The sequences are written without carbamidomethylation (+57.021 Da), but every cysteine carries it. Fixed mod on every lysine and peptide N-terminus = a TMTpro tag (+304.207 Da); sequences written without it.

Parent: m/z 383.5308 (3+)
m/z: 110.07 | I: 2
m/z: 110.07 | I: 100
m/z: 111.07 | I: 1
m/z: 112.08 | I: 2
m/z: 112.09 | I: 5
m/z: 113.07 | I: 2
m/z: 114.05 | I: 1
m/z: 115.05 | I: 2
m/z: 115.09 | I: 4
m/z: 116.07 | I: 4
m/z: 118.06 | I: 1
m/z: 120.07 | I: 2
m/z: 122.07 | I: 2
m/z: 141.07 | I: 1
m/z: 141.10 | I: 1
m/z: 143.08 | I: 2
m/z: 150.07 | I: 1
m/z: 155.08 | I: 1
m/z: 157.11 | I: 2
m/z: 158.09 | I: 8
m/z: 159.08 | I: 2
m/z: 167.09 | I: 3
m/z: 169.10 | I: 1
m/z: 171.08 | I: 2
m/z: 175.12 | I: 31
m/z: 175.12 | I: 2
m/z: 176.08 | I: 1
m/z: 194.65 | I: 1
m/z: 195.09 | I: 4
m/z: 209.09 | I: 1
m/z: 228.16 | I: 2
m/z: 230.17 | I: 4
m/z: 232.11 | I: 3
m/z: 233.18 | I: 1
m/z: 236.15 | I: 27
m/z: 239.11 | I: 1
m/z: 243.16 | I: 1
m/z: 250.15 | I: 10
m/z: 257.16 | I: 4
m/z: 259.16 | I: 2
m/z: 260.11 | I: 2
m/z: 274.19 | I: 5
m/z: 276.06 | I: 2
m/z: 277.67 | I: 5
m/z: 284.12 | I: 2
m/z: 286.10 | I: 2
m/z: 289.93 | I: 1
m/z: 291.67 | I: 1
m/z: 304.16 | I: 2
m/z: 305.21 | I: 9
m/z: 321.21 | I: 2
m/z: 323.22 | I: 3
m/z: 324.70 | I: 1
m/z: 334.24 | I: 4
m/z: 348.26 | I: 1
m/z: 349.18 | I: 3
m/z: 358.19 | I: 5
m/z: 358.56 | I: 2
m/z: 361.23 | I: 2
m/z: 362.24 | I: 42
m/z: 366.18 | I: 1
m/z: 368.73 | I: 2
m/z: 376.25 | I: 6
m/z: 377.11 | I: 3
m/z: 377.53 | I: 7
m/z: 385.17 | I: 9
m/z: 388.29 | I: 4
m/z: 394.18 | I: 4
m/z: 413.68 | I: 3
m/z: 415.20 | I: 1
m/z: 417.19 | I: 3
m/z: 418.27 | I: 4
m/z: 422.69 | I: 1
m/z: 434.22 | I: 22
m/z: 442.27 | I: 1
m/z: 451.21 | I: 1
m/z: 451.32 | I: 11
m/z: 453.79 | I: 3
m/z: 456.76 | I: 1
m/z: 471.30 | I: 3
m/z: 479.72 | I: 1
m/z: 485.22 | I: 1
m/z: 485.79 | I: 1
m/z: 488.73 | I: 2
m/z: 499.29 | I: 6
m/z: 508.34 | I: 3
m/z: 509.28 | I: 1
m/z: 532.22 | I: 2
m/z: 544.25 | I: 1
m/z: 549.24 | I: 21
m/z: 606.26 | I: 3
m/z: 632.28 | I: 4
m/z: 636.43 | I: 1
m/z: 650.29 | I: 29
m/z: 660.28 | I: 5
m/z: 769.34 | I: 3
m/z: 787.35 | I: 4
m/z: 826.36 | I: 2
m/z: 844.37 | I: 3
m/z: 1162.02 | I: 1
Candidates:
1) GHTDCVR (0.99)
Modifications: only the fixed ones
Calculated mass: 1147.5729 Da
Error: -2.0 ppm
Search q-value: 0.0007
Residues the ladder does not order: none
Matched peaks: 110.07 (Imm-H), 112.09 (Imm-R-NH3), 157.11 (y1-H2O), 158.09 (y1-NH3), 175.12 (y1), 232.11 (internal-CV-CO), 239.11 (internal-HT), 250.15 (b2++), 257.16 (y2-NH3), 260.11 (internal-CV), 274.19 (y2), 276.06 (internal-DC), 291.67 (b3-H2O++), 305.21 (whole tag), 334.24 (a1), 349.18 (b4-H2O++), 358.19 (b4++), 362.24 (b1), 377.11 (internal-TDC), 377.53 (parent-H2O+++), 385.17 (y6-H2O++), 394.18 (y6++), 417.19 (y3-NH3), 434.22 (y3), 471.30 (a2), 499.29 (b2), 532.22 (y4-NH3), 549.24 (y4), 632.28 (y5-H2O), 650.29 (y5), 769.34 (y6-H2O), 787.35 (y6)

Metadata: The sample comes from Homo sapiens. Peptides were generated by digestion with trypsin. Spectra from Orbitrap Exploris 480, fragmentation method HCD.